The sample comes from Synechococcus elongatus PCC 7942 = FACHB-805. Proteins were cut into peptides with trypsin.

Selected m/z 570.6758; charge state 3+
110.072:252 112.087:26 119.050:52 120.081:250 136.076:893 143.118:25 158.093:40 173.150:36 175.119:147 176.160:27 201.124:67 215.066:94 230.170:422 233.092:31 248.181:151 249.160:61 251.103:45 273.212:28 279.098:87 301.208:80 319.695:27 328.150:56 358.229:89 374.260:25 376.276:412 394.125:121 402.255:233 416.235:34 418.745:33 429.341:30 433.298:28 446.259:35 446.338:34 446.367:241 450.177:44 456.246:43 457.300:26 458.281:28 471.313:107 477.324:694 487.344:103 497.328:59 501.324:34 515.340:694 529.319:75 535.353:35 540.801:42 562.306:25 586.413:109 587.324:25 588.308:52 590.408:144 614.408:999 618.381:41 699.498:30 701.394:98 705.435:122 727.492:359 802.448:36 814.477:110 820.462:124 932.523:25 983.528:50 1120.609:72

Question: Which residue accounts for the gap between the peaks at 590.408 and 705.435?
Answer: The distance between the peaks is 115.027, which fits the residue mass of aspartate (D), 115.027.

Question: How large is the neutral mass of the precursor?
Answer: With 1.00728 as the proton mass, (m/z − 1.00728) × 3 = 1709.006 Da.

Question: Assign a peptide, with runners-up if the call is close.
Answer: [TMT6plex]-ATLVIYDDLTK[TMT6plex]
Confidence in the match: 0.99

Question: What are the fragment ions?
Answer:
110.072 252 ?
112.087 26 ?
119.050 52 ?
120.081 250 ?
136.076 893 imm Y
143.118 25 ?
158.093 40 ?
173.150 36 ?
175.119 147 ?
176.160 27 ?
201.124 67 ?
215.066 94 ?
230.170 422 whole tag
233.092 31 ?
248.181 151 ?
249.160 61 ?
251.103 45 int YD-CO
273.212 28 a1
279.098 87 int YD
301.208 80 b1
319.695 27 ?
328.150 56 ?
358.229 89 ?
374.260 25 a2
376.276 412 y1
394.125 121 int YDD
402.255 233 b2
416.235 34 ?
418.745 33 ?
429.341 30 ?
433.298 28 ?
446.259 35 ?
446.338 34 ?
446.367 241 ?
450.177 44 ?
456.246 43 ?
457.300 26 ?
458.281 28 ?
471.313 107 ?
477.324 694 y2
487.344 103 a3
497.328 59 b3-H2O
501.324 34 ?
515.340 694 b3
529.319 75 ?
535.353 35 ?
540.801 42 ?
562.306 25 ?
586.413 109 a4
587.324 25 ?
588.308 52 ?
590.408 144 y3
614.408 999 b4
618.381 41 ?
699.498 30 a5
701.394 98 ?
705.435 122 y4
727.492 359 b5
802.448 36 y5-H2O
814.477 110 ?
820.462 124 y5
932.523 25 ?
983.528 50 y6
1120.609 72 b8